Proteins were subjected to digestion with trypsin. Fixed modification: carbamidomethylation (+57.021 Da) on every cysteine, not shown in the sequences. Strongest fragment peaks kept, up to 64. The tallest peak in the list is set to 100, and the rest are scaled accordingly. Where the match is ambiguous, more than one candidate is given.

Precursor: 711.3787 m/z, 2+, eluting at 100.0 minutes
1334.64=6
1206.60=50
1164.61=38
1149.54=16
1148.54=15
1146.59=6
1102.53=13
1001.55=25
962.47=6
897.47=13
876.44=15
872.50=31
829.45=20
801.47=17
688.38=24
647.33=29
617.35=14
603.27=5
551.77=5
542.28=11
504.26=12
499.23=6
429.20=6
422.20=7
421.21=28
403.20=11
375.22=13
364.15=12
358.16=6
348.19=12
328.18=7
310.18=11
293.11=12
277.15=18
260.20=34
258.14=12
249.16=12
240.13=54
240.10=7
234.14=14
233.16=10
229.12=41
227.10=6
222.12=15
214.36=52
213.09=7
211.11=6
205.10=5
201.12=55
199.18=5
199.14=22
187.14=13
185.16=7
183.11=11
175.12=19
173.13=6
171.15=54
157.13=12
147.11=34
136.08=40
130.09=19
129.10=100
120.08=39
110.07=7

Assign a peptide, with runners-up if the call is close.
  EKYEALAIEDIK, 99%

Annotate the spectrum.
y(1)+ = 147.11, y(2)+ = 260.20, y(3)+ = 375.22, y(4)+ = 504.26, y(5)+ = 617.35, y(6)+ = 688.38, y(7)+ = 801.47, y(8)+ = 872.50, y(9)+ = 1001.55, y(10)+ = 1164.61, b(2)+ = 258.14, b(3)+ = 421.21, y(1)-H2O+ = 129.10, y(1)-NH3+ = 130.09, y(10)-H2O+ = 1146.59, b(2)-H2O+ = 240.13, b(3)-H2O+ = 403.20, b(5)-H2O+ = 603.27, internal IED = 358.16, internal YEA = 364.15, internal AIED = 429.20, imm. Y = 136.08

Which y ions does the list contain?
y1, y2, y3, y4, y5, y6, y7, y8, y9 and y10.